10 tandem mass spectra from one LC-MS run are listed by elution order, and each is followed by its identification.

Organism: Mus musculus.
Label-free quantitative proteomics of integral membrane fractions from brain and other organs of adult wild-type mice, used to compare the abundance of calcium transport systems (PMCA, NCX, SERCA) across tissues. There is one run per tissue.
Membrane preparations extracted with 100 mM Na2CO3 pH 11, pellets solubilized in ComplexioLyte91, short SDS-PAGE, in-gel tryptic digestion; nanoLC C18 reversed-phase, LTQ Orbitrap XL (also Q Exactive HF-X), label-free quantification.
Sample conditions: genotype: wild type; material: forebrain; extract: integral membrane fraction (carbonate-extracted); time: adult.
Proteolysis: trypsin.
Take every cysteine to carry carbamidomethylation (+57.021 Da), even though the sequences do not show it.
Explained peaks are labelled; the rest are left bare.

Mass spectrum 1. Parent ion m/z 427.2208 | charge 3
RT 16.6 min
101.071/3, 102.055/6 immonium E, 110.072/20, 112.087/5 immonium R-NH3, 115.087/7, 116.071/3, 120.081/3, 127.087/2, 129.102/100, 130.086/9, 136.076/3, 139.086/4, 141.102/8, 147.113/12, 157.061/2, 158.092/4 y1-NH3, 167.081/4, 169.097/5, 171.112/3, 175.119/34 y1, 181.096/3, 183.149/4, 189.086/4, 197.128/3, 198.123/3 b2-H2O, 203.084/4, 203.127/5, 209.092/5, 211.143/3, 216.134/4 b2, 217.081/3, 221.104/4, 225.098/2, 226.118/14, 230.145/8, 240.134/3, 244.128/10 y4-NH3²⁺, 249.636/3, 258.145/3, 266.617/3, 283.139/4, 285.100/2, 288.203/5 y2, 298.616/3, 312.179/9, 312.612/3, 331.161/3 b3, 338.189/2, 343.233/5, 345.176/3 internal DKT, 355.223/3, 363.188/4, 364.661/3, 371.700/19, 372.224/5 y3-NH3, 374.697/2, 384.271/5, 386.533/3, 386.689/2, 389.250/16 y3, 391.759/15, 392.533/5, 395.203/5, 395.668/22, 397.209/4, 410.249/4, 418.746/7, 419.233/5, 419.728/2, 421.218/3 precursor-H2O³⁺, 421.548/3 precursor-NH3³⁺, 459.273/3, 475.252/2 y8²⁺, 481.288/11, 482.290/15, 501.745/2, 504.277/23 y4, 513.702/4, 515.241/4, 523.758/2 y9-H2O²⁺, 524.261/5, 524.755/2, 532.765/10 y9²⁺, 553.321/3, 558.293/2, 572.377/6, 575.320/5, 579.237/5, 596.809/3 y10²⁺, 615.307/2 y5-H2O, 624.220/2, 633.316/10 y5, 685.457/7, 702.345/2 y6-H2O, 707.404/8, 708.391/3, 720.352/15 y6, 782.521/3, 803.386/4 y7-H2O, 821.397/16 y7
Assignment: SKDKTSEDTIR
Estimated confidence: 99%
Species: Mus musculus

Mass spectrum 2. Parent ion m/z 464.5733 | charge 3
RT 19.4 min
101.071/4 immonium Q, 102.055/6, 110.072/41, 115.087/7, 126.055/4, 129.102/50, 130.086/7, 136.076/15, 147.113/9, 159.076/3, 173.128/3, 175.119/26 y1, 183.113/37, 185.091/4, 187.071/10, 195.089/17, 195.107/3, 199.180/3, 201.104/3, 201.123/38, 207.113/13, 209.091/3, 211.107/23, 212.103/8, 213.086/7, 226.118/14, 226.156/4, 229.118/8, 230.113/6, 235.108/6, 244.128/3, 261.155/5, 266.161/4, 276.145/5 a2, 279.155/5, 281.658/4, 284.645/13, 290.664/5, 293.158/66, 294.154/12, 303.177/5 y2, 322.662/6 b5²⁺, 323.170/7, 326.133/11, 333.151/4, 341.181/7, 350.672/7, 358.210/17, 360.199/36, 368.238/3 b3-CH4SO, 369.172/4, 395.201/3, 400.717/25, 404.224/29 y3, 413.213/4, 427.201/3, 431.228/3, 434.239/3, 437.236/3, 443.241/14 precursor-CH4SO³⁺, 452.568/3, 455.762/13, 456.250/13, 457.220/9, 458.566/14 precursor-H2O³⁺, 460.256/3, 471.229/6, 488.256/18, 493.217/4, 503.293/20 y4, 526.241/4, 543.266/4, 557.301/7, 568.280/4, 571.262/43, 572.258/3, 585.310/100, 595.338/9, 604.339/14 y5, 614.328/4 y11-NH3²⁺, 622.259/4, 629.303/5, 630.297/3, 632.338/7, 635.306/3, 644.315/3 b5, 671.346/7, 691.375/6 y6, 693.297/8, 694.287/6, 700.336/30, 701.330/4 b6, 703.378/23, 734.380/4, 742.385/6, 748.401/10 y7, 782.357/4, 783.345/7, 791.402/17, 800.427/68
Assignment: M(ox)RKPDGSTVTQR
Estimated confidence: 90%
Species: Mus musculus

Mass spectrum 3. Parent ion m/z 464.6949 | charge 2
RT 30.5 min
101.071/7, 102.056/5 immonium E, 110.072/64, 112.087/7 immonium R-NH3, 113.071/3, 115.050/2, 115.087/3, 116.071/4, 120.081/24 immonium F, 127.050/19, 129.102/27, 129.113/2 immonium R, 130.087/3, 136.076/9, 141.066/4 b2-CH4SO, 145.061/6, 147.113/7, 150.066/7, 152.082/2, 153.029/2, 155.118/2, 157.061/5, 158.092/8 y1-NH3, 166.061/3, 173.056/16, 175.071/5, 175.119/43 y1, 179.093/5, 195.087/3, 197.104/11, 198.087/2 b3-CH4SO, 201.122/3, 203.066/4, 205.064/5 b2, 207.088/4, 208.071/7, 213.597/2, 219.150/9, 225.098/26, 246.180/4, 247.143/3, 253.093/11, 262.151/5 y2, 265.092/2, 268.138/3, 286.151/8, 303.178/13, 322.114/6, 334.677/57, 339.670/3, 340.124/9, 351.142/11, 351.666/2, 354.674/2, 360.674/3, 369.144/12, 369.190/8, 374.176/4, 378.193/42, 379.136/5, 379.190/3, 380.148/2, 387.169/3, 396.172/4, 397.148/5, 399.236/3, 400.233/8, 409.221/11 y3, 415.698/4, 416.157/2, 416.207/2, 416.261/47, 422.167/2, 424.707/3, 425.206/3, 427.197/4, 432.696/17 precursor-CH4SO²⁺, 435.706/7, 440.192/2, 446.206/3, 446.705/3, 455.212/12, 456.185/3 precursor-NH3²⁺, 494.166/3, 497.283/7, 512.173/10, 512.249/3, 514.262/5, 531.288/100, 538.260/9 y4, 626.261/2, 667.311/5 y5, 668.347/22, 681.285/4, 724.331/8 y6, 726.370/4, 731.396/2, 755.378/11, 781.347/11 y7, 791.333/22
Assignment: M(ox)GGEEFSR
Estimated confidence: 90%
Species: Mus musculus

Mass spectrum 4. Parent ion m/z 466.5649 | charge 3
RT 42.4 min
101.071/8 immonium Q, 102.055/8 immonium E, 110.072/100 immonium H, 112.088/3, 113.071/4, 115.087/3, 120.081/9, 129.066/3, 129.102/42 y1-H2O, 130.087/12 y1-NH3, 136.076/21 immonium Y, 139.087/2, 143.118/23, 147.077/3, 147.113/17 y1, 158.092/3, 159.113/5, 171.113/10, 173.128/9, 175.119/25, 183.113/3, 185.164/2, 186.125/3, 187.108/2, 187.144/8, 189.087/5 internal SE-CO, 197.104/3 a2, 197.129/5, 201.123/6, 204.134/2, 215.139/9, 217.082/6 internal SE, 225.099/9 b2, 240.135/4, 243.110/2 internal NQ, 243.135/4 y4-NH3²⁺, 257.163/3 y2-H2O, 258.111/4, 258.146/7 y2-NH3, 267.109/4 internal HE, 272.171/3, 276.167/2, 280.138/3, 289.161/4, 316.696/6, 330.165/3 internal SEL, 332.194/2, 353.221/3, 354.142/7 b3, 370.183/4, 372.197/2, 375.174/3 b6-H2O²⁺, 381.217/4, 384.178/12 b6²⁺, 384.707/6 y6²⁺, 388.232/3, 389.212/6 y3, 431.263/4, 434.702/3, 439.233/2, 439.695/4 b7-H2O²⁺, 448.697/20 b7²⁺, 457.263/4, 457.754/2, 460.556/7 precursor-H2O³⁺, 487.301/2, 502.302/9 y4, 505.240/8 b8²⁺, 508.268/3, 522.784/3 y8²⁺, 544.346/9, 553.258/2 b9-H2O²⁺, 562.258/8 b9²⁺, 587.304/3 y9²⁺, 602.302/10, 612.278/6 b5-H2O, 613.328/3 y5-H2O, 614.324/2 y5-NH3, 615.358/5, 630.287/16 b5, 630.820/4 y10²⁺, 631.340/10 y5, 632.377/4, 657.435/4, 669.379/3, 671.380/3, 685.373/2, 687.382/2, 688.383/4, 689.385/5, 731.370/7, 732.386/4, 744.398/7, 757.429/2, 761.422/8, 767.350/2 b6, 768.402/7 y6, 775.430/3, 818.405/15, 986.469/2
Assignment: HSELYHELNQK
Estimated confidence: 99%
Species: Mus musculus

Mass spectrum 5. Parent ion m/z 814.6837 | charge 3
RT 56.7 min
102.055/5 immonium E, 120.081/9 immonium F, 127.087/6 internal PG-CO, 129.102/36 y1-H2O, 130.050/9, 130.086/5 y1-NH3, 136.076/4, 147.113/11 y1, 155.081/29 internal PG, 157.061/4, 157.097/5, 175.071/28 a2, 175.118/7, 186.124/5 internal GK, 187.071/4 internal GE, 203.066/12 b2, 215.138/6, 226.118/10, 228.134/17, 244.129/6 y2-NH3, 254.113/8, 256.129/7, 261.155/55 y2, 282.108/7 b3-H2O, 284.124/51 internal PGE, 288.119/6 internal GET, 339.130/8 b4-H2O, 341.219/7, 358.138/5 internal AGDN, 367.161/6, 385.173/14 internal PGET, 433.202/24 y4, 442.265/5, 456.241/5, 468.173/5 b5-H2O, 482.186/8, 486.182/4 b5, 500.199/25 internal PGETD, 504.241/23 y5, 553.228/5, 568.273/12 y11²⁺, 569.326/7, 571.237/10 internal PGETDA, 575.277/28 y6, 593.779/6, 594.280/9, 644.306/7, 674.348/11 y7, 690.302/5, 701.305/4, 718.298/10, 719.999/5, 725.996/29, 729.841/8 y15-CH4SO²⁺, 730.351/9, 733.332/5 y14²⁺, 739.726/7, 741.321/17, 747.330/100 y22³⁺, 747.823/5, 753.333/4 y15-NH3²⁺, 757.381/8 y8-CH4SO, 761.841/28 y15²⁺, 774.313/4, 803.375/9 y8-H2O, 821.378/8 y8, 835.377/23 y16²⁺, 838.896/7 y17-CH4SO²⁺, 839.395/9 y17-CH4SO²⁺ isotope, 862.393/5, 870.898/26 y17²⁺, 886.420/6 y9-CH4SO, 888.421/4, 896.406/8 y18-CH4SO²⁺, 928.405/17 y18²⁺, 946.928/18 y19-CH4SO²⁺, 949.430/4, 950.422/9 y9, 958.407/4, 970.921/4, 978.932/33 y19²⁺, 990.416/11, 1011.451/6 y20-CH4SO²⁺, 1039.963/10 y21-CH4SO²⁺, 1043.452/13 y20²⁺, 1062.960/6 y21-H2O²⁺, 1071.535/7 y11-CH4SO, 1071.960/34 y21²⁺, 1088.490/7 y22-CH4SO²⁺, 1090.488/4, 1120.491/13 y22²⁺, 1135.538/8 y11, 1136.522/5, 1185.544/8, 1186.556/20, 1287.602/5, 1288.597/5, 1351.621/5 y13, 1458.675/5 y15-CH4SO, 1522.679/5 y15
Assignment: DSPGETDAFGNSEGKEM(ox)VAAGDNK
Estimated confidence: 99%
Species: Mus musculus

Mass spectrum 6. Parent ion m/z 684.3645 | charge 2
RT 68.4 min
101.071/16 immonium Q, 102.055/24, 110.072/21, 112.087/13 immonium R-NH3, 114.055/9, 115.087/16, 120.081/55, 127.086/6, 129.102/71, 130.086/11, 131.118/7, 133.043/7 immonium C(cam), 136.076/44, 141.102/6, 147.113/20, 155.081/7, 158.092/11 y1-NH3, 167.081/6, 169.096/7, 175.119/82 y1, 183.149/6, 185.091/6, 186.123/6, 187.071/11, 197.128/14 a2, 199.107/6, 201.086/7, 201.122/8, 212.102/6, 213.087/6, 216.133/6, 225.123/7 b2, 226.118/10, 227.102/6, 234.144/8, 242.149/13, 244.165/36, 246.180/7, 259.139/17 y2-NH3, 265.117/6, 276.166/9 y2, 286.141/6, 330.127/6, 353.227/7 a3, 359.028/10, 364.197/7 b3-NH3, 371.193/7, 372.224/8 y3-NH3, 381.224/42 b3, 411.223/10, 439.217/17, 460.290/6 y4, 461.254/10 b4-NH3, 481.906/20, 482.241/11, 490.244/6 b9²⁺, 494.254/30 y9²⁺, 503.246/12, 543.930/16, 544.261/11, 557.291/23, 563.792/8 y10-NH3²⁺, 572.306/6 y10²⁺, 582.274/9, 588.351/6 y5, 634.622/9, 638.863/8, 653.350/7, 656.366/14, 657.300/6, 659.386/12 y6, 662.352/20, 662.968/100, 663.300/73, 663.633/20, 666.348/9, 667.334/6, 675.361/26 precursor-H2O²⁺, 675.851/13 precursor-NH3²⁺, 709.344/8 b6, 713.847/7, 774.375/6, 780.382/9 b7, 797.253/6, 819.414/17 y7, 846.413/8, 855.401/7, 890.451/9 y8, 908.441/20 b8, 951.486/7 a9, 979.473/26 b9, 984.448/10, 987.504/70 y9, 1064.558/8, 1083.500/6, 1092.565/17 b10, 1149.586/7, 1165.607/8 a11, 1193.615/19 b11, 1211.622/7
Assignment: (pyro)-QLRPACAQALTR
Estimated confidence: 99%
Species: Mus musculus

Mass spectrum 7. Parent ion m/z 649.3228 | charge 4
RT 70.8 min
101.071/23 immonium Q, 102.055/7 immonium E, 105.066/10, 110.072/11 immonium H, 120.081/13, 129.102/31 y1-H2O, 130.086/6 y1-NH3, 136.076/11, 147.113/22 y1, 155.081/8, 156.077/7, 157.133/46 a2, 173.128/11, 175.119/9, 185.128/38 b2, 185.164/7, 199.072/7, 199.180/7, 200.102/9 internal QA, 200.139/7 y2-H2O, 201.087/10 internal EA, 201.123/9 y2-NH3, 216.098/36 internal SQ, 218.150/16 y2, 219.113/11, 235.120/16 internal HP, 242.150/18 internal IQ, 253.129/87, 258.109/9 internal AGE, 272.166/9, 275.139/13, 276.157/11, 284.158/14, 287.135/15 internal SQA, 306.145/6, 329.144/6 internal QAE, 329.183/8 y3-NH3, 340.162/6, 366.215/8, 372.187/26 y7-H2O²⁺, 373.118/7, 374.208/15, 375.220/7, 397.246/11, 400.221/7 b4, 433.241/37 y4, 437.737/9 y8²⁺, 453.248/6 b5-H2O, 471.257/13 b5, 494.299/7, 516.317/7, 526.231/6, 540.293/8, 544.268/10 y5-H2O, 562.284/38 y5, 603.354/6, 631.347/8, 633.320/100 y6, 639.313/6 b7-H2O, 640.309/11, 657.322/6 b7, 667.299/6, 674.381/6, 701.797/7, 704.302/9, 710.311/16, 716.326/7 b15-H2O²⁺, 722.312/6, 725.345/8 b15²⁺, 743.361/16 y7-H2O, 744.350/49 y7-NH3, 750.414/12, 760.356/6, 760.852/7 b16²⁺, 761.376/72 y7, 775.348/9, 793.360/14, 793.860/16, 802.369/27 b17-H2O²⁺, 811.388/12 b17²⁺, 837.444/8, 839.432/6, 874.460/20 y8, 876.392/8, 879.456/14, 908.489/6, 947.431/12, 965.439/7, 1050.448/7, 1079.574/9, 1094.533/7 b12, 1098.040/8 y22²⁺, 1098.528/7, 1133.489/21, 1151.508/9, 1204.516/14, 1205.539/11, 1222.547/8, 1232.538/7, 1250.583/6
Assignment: ALSQAGEATAGHPEEATVIQAESQAK
Estimated confidence: 99%
Species: Mus musculus

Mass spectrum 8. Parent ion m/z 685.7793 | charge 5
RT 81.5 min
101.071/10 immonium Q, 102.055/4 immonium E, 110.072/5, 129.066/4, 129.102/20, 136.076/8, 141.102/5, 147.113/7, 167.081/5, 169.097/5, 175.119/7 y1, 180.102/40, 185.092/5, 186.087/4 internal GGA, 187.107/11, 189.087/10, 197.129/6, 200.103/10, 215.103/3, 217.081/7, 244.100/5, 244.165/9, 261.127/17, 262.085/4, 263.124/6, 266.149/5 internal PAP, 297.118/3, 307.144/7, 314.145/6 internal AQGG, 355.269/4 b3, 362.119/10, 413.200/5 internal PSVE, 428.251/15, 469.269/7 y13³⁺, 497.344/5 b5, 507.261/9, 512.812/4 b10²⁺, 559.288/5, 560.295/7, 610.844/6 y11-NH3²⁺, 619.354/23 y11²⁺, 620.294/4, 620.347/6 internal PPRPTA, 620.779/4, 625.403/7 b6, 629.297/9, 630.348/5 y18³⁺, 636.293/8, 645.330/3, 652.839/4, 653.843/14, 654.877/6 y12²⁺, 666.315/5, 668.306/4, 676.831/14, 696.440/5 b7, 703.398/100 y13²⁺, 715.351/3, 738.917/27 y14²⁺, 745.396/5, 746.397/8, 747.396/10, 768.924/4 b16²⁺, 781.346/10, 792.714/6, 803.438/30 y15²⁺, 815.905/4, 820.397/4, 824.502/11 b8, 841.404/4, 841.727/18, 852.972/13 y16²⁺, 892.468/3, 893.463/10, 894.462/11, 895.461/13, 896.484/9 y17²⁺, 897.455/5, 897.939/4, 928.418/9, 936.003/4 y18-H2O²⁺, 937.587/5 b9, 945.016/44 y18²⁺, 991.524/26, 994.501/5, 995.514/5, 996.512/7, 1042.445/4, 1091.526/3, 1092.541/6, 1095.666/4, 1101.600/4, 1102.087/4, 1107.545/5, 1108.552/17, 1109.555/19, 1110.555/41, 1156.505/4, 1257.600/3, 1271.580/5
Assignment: KILAAQAQLSAQGGAQPSVEAPAPPRPTATQLTR
Estimated confidence: 99%
Species: Mus musculus
Probably mixed in: IM(ox)NTFSVMPSPK, charge 2, m/z 684.34; its peaks: y1 147.11, y2 244.17, b2 261.13, y4 428.25, y5 559.29, y7 745.40, y10 1107.55

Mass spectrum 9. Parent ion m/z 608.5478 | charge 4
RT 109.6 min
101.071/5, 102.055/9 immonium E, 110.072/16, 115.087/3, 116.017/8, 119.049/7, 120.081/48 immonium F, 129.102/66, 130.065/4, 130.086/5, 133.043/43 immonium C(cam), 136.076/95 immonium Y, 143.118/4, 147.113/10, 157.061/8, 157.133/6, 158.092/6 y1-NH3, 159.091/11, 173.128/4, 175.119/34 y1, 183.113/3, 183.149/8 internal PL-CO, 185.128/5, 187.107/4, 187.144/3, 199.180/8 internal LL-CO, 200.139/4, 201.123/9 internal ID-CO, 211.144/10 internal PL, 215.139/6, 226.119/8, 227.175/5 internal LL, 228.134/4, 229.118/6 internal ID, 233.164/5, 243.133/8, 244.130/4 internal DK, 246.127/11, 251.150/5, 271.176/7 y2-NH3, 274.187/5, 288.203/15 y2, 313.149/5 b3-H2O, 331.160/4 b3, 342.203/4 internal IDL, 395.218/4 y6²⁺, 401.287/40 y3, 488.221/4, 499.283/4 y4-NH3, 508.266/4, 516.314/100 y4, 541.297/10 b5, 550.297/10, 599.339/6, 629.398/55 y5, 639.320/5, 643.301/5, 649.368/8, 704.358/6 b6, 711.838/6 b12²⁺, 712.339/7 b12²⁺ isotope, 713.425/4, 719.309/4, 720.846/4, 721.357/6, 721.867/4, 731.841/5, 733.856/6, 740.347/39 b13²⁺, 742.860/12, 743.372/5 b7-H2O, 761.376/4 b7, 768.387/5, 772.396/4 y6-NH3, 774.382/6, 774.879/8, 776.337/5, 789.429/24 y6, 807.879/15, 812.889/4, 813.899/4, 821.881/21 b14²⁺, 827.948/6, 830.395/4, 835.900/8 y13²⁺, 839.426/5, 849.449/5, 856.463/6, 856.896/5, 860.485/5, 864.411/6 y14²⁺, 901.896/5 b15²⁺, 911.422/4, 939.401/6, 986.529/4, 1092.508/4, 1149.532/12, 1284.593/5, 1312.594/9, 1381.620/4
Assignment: SDKPLYGNDRFEGYCIDLLR
Estimated confidence: 99%
Species: Mus musculus

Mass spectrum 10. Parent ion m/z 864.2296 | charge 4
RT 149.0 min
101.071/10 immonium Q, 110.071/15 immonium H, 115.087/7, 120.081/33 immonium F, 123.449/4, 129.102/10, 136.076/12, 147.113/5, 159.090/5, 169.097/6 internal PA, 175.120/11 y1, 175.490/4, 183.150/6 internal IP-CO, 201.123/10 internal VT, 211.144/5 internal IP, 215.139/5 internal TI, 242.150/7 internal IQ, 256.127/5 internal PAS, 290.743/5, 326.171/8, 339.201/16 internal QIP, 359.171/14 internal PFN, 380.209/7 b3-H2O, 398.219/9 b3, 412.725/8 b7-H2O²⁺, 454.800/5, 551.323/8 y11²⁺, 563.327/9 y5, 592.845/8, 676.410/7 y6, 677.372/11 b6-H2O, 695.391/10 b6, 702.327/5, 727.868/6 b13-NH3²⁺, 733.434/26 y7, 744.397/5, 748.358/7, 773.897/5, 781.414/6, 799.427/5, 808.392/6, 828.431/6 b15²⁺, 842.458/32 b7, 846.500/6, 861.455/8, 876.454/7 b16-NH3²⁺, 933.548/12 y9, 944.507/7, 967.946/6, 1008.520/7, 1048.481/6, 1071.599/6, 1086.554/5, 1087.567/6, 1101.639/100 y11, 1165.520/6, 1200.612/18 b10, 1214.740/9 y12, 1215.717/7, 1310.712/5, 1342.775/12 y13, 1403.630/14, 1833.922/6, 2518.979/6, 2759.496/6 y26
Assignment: HIFPVTFPFNPSSLALETIQIPASLGLGFIAR
Estimated confidence: 90%
Species: Mus musculus